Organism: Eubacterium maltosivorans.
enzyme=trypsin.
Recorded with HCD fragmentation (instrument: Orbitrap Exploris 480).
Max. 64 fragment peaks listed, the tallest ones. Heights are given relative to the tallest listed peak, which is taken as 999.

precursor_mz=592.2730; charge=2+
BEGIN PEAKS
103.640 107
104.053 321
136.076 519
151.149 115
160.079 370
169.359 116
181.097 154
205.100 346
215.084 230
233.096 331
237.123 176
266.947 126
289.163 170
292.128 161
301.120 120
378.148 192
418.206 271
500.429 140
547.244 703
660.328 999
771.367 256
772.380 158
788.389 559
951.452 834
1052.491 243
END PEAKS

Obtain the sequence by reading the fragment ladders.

The precursor, m/z 592.2730 with charge state 2+, has neutral mass 1182.531 Da.

The y series goes from the C-terminus, and its starting value is water plus a proton (19.018):
y2 289.163: +270.145 = a gap that may be N + R (this step gives no order)
y3 418.206: +129.043 = E
y4 547.244: +129.038 = E
y5 660.328: +113.084 = L/I
y6 788.389: +128.061 = Q
y7 951.452: +163.063 = Y
y8 1052.491: +101.039 = T
Interval from the last y ion to the full peptide (MH+): 131.05 = M

The steps fix MTYQLEE(270.145 Da), where a mass stands for residues that they leave open. L = Leu or Ile.

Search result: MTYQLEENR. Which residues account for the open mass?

- NR: calculated 270.144, observed 270.145
Peptide mass: 1182.534 Da (calculated).

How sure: 99%
Peak identities: 289.163: y2 | 418.206: y3 | 547.244: y4 | 660.328: y5 | 788.389: y6 | 951.452: y7 | 1052.491: y8 | 233.096: b2 | 771.367: y6-NH3 | 215.084: b2-H2O | 378.148: b3-H2O | 205.100: a2 | 292.128: internal-YQ | 104.053: M immonium | 136.076: Y immonium